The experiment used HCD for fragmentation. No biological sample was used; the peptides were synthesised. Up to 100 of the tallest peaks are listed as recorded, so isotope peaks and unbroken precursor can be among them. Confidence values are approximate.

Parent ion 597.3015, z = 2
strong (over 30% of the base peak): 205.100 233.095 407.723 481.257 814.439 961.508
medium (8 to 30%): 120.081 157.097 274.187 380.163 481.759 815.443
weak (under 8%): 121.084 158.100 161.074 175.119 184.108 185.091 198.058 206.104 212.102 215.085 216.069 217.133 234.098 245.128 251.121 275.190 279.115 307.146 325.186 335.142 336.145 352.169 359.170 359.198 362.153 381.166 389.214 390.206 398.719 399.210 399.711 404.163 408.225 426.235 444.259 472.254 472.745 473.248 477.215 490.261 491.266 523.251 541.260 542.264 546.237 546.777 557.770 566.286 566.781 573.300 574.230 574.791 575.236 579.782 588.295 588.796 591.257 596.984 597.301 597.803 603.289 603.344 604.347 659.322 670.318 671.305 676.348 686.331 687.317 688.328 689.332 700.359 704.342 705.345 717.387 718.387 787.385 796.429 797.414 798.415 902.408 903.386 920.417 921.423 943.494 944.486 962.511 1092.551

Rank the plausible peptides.
TMFPNLTDVR
Assignment confidence: near certain, 99%

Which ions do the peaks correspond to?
{"120.081": "immonium F", "121.084": "immonium F isotope", "175.119": "y(1)", "184.108": "internal-PN-CO", "205.100": "a(2)", "206.104": "a(2) isotope", "212.102": "internal-PN", "215.085": "b(2)-H2O", "217.133": "internal-FP-CO", "233.095": "b(2)", "234.098": "b(2) isotope", "245.128": "internal-FP", "251.121": "internal-MF-CO", "274.187": "y(2)", "275.190": "y(2) isotope", "279.115": "internal-MF", "325.186": "internal-PNL", "352.169": "a(3)", "359.170": "internal-FPN", "359.198": "y(6)++", "362.153": "b(3)-H2O", "380.163": "b(3)", "381.166": "b(3) isotope", "389.214": "y(3)", "398.719": "y(7)-H2O++", "399.210": "y(7)-NH3++", "399.711": "y(7)-NH3++ isotope", "407.723": "y(7)++", "408.225": "y(7)++ isotope", "426.235": "internal-PNLT", "472.254": "y(4)-H2O", "472.745": "y(8)-NH3++", "473.248": "y(8)-NH3++ isotope", "477.215": "b(4)", "481.257": "y(8)++", "481.759": "y(8)++ isotope", "490.261": "y(4)", "491.266": "y(4) isotope", "541.260": "internal-PNLTD", "542.264": "internal-PNLTD isotope", "546.777": "y(9)++", "574.230": "b(5)-NH3", "575.236": "b(5)-NH3 isotope", "588.295": "precursor-H2O++", "588.796": "precursor-H2O++ isotope", "591.257": "b(5)", "597.301": "precursor++", "597.803": "precursor++ isotope", "603.344": "y(5)", "604.347": "y(5) isotope", "676.348": "a(6)", "686.331": "b(6)-H2O", "687.317": "b(6)-NH3", "700.359": "y(6)-NH3", "704.342": "b(6)", "705.345": "b(6) isotope", "717.387": "y(6)", "718.387": "y(6) isotope", "787.385": "b(7)-H2O", "796.429": "y(7)-H2O", "797.414": "y(7)-NH3", "798.415": "y(7)-NH3 isotope", "814.439": "y(7)", "815.443": "y(7) isotope", "902.408": "b(8)-H2O", "903.386": "b(8)-NH3", "920.417": "b(8)", "921.423": "b(8) isotope", "943.494": "y(8)-H2O", "944.486": "y(8)-NH3", "961.508": "y(8)", "962.511": "y(8) isotope", "1092.551": "y(9)"}